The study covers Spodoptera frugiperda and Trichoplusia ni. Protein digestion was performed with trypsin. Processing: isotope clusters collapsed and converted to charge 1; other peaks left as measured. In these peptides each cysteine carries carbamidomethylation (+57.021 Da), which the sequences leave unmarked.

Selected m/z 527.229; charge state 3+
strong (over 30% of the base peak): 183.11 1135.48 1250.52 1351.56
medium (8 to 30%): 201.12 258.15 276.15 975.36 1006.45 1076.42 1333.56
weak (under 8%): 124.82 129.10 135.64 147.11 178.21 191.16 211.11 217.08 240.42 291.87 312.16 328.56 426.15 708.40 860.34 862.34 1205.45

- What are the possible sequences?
  EVTDEERDQSDEK
Match probability: 0.99
Other possibilities: none

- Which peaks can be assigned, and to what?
  y11 at 1351.56; y10 at 1250.52; y9 at 1135.48; a2 at 201.12; y2 at 276.15; y11-H2O at 1333.56; y8 at 1006.45; y2-H2O at 258.15; y1 at 147.11; y1-H2O at 129.10; b2-H2O at 211.11; internal-TD at 217.08; b3-H2O at 312.16